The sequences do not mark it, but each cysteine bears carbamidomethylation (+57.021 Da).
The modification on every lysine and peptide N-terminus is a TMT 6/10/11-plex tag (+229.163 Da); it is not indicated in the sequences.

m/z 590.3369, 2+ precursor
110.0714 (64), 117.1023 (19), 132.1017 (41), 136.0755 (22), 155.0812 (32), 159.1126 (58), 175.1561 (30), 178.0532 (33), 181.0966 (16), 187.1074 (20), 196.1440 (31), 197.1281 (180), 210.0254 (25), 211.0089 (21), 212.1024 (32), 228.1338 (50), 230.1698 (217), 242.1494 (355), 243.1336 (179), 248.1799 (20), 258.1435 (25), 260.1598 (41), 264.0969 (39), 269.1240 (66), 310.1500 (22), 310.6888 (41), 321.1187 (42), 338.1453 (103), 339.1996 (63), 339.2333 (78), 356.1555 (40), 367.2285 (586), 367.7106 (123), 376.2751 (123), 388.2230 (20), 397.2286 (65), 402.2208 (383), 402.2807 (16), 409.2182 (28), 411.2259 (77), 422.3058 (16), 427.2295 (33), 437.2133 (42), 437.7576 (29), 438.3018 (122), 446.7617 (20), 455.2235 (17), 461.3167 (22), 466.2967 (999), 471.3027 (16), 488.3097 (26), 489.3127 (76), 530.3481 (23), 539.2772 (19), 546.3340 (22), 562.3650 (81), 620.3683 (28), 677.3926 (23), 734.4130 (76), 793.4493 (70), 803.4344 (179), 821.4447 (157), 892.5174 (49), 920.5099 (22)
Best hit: HVPGGGSVQI, probability 0.99
Precursor error: -1.5 ppm; Intensity explained: 79%; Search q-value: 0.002; From protein: Microtubule-associated protein tau (MAPT, P10636); Location: 616-625; Observed mass: 1178.659 Da; Order taken from the database: P3-G4
Assigned peaks:
ion	m/z
y1	132.1017
y2	260.1598
b1	367.2285
b2	466.2967
b4	620.3683
b5	677.3926
b5++	339.1996
b6	734.4130
b6++	367.7106
b7	821.4447
b7++	411.2259
b8	920.5099
y2-H2O	242.1494
y2-NH3	243.1336
b7-H2O	803.4344
b7-H2O++	402.2208
a1	339.2333
a2	438.3018
a7	793.4493
a8	892.5174
int PG	155.0812
int SV-CO	159.1126
int SV	187.1074
int VP	197.1281
int PGG	212.1024
int VQ	228.1338
int PGGG	269.1240
int PGGGS	356.1555
int PGGGSV	455.2235
immonium H	110.0714
tag ion	230.1698

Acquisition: Species of origin: Homo sapiens. Sample details: treatment: in vitro phosphorylation by ZAP70. The protein sample was treated with trypsin for digestion.